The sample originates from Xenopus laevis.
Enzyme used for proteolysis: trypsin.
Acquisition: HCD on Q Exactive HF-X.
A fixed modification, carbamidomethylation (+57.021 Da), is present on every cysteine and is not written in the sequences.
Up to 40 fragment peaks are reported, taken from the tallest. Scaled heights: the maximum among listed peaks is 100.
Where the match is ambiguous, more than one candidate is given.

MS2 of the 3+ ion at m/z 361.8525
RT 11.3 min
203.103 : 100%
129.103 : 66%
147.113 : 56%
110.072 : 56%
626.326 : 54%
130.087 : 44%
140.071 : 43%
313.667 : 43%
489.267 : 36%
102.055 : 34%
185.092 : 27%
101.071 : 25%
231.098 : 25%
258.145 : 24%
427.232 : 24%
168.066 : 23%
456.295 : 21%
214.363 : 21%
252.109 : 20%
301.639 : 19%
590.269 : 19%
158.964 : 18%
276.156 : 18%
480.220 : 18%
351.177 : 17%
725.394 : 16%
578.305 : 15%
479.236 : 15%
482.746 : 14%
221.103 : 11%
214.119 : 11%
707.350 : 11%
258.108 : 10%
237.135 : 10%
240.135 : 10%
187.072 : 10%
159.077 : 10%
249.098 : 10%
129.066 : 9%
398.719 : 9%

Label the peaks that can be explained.
int(GA-CO) = 101.071, immonium E = 102.055, immonium H = 110.072, int(GA) = 129.066, y1-H2O = 129.103, y1-NH3 = 130.087, y1 = 147.113, int(EG-CO) = 159.077, int(EG) = 187.072, a2 = 203.103, int(NV) = 214.119, b2 = 231.098, int(VH) = 237.135, int(HN) = 252.109, int(EGA) = 258.108, y2-H2O = 258.145, y2 = 276.156, y5^2 = 313.667, int(VHN) = 351.177, y7^2 = 398.719, y8^2 = 427.232, int(HNVE) = 480.220, y9-H2O^2 = 482.746, y4 = 489.267, y5 = 626.326, y6 = 725.394

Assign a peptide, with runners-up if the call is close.
1. TEGAVHNVEK (0.99)

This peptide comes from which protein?
coagulation factor Xa (f10.L, Q6PAG2), residues 289 to 298.

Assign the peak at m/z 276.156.
Assignment for m/z 276.156: y2, i.e. the last 2 residues (EK), charge 1+.

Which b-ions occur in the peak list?
b2.

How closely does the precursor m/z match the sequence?
0.0 ppm, based on a calculated m/z of 361.8525.